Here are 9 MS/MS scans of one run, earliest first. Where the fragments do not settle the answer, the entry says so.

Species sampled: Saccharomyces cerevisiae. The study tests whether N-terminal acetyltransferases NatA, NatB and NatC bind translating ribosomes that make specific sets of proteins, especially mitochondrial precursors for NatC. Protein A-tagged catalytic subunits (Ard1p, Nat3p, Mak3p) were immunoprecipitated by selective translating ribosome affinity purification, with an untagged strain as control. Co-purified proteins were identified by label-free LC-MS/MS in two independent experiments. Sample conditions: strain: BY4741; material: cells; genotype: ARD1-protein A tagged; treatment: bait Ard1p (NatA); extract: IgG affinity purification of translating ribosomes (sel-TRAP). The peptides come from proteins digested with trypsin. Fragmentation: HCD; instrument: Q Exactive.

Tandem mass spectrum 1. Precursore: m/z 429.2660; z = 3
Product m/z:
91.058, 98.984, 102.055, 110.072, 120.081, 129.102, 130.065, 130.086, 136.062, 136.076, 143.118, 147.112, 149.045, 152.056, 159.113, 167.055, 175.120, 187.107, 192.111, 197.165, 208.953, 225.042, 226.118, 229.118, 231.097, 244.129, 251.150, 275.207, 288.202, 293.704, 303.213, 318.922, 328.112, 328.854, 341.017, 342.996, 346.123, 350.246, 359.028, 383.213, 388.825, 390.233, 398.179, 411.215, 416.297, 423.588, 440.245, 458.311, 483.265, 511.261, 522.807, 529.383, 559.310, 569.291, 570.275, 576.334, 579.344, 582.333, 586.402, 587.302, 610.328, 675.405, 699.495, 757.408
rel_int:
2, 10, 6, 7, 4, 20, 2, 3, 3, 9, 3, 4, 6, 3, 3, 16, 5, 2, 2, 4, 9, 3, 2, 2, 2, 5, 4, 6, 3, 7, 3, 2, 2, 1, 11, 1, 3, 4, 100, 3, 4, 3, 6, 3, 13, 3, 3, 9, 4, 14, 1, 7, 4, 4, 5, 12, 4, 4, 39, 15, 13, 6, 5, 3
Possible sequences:
1. KIDTEIGLIRK (99%)
Precursor error: -0.3 ppm | Species: Saccharomyces cerevisiae | Precursor neutral mass: 1284.776 Da
Peak assignments:
102.055: immonium E
129.102: y1-H2O
130.086: y1-NH3
147.112: y1
293.704: y5 2+
303.213: y2
328.112: internal DTE-H2O
346.123: internal DTE
350.246: y6 2+
416.297: y3
423.588: precursor-NH3 3+
440.245: b4-H2O
522.807: y9 2+
529.383: y4
559.310: a5
569.291: b5-H2O
570.275: b5-NH3
579.344: y10 2+
586.402: y5
587.302: b5
757.408: b7

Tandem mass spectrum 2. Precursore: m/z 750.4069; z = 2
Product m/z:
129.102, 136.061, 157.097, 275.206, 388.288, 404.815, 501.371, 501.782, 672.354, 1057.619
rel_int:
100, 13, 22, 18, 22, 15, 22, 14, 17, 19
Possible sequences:
1. GVNGDEQDAILLKK (90%)
Precursor error: +0.1 ppm | Species: Saccharomyces cerevisiae | Precursor neutral mass: 1498.799 Da
Peak assignments:
129.102: a2
157.097: b2
275.206: y2
388.288: y3
501.371: y4
672.354: y12 2+
1057.619: y9

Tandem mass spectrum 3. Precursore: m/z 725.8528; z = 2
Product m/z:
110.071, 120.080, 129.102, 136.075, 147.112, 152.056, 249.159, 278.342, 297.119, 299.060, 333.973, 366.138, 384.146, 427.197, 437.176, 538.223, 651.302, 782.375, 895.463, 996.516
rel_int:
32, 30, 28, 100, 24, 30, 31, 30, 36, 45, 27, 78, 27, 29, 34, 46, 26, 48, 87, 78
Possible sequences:
1. [-17.0265]-QGAGSATLSMAFAGAK (90%)
Precursor error: -0.8 ppm | Species: Saccharomyces cerevisiae | Precursor neutral mass: 1449.691 Da
Peak assignments:
120.080: immonium F
129.102: y1-H2O
147.112: y1
297.119: b4
366.138: b5-H2O
384.146: b5
437.176: b6-H2O
538.223: b7-H2O
651.302: b8-H2O
782.375: y8
895.463: y9
996.516: y10

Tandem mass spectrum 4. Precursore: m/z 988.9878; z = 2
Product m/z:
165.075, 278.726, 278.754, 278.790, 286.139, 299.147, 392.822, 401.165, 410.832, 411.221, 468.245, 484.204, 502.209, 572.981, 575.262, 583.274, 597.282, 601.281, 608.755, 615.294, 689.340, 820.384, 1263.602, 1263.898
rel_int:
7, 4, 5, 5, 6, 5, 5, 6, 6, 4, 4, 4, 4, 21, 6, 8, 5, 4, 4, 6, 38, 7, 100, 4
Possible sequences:
1. IDLGDTVPGFAAMPESAASK (60%)
Precursor neutral mass: 1975.961 Da
Peak assignments:
286.139: internal DLG
401.165: internal DLGD
575.262: y6-NH3
597.282: b6-H2O
615.294: b6
689.340: y7
820.384: y8
1263.602: y13

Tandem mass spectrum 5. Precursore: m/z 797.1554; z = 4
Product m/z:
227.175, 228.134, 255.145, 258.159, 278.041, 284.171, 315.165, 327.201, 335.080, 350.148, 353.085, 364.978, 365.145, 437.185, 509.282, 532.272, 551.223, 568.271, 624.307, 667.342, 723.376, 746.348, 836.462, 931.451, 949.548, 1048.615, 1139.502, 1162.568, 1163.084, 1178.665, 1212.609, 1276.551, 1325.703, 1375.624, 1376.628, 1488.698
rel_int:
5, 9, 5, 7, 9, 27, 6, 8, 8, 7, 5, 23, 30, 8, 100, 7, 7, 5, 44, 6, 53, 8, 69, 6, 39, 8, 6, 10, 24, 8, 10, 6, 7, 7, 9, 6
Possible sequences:
1. VLNSYWVNQDSTYKYFEVILVDPQHK (90%)
Precursor error: +1.7 ppm | Precursor neutral mass: 3184.592 Da
Peak assignments:
227.175: internal IL
228.134: internal LN
255.145: y4 2+
284.171: y2
315.165: internal LNS
327.201: b3
350.148: internal YW
365.145: internal NSY
509.282: y4
551.223: internal NSYW
624.307: y5
723.376: y6
746.348: b6-NH3
836.462: y7
931.451: b15 2+
949.548: y8
1048.615: y9
1162.568: y19 2+

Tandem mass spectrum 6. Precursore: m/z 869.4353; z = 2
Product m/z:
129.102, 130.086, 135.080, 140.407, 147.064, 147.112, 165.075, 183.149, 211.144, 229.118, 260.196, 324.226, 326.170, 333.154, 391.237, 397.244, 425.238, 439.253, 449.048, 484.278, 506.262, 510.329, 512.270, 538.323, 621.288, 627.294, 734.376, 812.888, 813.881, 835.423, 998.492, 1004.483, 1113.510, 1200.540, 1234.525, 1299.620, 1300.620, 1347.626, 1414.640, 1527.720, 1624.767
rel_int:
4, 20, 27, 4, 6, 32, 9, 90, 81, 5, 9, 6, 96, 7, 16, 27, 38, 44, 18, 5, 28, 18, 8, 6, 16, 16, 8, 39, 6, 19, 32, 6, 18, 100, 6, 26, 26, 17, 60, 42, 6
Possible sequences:
1. IPLDVSDYTLDDMIK (99%)
Precursor error: +1.0 ppm | Species: Saccharomyces cerevisiae | Precursor neutral mass: 1736.856 Da
Peak assignments:
129.102: y1-H2O
130.086: y1-NH3
147.112: y1
183.149: a2
211.144: b2
229.118: internal LD
260.196: y2
324.226: b3
326.170: internal PLD
391.237: y3
425.238: internal PLDV
439.253: b4
506.262: y4
510.329: a5
512.270: internal PLDVS
538.323: b5
621.288: y5
627.294: internal PLDVSD
734.376: y6
812.888: y14 2+
835.423: y7
998.492: y8
1004.483: b9
1113.510: y9
1200.540: y10
1299.620: y11
1300.620: y11 M+1
1347.626: b12
1414.640: y12
1527.720: y13
1624.767: y14

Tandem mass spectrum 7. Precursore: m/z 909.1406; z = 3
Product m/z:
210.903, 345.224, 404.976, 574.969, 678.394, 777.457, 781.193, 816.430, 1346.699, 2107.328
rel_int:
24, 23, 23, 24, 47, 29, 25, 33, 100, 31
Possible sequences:
1. EKYNVIVTFPSTPDDELVSFVGLR (60%)
Precursor neutral mass: 2724.400 Da
Peak assignments:
345.224: y3
678.394: y6
777.457: y7
816.430: y15 2+
1346.699: y12

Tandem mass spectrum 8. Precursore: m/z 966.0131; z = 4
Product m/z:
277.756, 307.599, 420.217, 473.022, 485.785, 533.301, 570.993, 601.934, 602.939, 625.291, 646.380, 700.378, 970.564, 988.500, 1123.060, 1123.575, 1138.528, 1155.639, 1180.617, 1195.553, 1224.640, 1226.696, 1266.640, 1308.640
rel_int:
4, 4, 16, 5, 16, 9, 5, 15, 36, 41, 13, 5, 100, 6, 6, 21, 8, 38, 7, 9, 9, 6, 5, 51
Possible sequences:
1. [+42.0106]-ASNEVLVLRGTLEGHNGWVTSLATSAGQPNLLLSASR (60%)
Precursor neutral mass: 3860.023 Da
Peak assignments:
420.217: y4
485.785: y9 2+
533.301: y5
646.380: y6
970.564: y9
988.500: b18 2+
1123.060: b21-H2O 2+
1123.575: b21-NH3 2+
1155.639: y11
1226.696: y12

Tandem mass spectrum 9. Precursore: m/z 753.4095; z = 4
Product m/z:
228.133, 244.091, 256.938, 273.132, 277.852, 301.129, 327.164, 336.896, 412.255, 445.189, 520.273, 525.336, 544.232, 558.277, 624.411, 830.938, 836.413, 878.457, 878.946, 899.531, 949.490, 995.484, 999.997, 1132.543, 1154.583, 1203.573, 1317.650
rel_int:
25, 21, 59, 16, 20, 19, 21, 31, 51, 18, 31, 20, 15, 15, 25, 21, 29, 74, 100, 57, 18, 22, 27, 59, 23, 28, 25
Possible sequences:
1. IGLQIVQFINEPSAALLAHAEQFPFEK (90%)
Precursor error: +4.1 ppm | Species: Saccharomyces cerevisiae | Precursor neutral mass: 3009.609 Da
Peak assignments:
228.133: internal VQ
244.091: internal NE
327.164: internal PSAA
412.255: b4
520.273: y4
525.336: b5
624.411: b6
878.457: y16 2+
899.531: b8
995.484: y8
999.997: y18 2+
1132.543: y9
1203.573: y10